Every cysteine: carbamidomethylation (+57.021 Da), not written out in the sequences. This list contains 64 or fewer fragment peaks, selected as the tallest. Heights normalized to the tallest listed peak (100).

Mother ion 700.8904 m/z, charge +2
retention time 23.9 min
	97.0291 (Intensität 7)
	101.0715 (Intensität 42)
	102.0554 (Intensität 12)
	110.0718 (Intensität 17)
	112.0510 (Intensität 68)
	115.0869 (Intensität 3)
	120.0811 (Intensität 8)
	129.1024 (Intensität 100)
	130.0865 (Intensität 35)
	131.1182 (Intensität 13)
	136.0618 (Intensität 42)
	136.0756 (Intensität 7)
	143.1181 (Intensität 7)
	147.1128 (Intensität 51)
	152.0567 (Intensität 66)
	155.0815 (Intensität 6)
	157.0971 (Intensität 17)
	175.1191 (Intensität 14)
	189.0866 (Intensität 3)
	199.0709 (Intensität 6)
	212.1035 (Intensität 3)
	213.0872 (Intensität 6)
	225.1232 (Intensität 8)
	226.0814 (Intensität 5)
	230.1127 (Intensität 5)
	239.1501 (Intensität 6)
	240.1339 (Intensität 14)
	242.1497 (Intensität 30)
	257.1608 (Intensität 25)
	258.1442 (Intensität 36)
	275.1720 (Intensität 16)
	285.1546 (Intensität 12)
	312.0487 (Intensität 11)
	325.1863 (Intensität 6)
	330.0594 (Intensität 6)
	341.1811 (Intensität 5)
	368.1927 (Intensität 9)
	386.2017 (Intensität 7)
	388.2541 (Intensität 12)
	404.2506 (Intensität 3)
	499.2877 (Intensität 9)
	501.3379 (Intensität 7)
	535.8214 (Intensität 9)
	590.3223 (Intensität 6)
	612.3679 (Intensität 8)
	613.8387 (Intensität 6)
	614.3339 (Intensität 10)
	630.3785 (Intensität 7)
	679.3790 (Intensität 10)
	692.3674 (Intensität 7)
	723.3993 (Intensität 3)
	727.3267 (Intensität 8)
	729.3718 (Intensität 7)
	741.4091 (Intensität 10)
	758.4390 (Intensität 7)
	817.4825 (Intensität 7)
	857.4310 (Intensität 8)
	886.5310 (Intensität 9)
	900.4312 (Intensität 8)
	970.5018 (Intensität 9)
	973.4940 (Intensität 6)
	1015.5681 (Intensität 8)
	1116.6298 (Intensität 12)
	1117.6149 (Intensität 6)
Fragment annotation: y1 +K at 147.1128, y2 +Q at 275.1720, y3 +L at 388.2541, y4 +L at 501.3379, y5 +E at 630.3785, y6 +Q at 758.4390, y7 +K at 886.5310, y8 +E at 1015.5681, y9 +T at 1116.6298, b1 +(carb)-L at 157.0971, b2 +Q at 285.1546, b3 +T at 386.2017, b7 at 900.4312, y1-NH3 at 130.0865, y2-NH3 at 258.1442, y5-H2O at 612.3679, y6-NH3 at 741.4091, y8-H2O²⁺ at 499.2877, y10-H2O²⁺ at 613.8387, y10-NH3²⁺ at 614.3339, b3-H2O at 368.1927, a1 at 129.1024, a2 at 257.1608, precursor-NH3²⁺ at 692.3674, internal-QT-H2O at 212.1035, internal-QT at 230.1127, internal-LQ at 242.1497, imm Q at 101.0715, imm E at 102.0554
ID: (carb)-LQTEKQELLQK, 99%
Elemental formula: C60H105N17O21
Precursor mass error: -0.6 ppm
Protein match: General vesicular transport factor p115 (USO1, O60763)
Location: 811-821
Organism: Homo sapiens
Stretches of unproven order: none

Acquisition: Biological source: Homo sapiens. Protease: trypsin. These are HCD spectra.